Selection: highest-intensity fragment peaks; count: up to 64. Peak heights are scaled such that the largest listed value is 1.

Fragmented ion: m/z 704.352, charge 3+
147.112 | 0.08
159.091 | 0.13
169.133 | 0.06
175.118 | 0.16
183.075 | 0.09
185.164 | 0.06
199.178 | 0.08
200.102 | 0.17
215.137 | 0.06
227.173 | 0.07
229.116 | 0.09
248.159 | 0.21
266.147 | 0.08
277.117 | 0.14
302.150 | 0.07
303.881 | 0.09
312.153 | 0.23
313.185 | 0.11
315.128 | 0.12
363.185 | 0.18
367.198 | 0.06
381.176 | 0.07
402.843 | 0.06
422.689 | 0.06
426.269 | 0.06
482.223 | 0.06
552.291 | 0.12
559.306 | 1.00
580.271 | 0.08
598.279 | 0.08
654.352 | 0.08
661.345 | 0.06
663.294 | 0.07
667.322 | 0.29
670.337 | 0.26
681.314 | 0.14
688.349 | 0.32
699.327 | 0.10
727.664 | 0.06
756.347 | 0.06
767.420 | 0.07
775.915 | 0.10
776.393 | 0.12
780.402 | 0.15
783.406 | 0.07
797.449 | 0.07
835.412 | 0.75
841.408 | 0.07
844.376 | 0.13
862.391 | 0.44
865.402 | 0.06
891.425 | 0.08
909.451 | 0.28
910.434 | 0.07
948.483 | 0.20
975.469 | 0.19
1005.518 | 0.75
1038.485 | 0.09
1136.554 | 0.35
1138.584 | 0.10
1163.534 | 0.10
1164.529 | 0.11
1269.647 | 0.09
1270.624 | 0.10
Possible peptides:
#1 AQDPSVTYLMGLFEPVDTK (confidence 99%)
Elemental formula: C95H147N21O31S | Explained intensity: 62% | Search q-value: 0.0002 | Observed mass: 2110.034 Da | Order not shown by the fragments: A1-Q2, P4-V6, P15-V16
Peak identities: 147.11 y(1) | 183.08 b(2)-NH3 | 200.10 b(2) | 248.16 y(2) | 277.12 int FE | 302.15 int LMG | 312.15 int PVD | 315.13 b(3) | 363.19 y(3) | 559.31 y(5) | 580.27 b(6)-H2O | 598.28 b(6) | 670.34 y(6)-H2O | 681.31 b(7)-H2O | 688.35 y(6) | 699.33 b(7) | 835.41 y(7) | 844.38 b(8)-H2O | 862.39 b(8) | 975.47 b(9) | 1005.52 y(9) | 1136.55 y(10) | 1163.53 b(11) | 1164.53 b(11) 13C

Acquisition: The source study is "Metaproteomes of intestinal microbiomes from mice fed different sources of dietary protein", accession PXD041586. Conditions of this sample: strain: C57BL/6J; material: feces; treatment: 20% casein protein diet. The enzyme used for digestion was trypsin. Mass spectrometer: Q Exactive HF. Fragmentation method: HCD.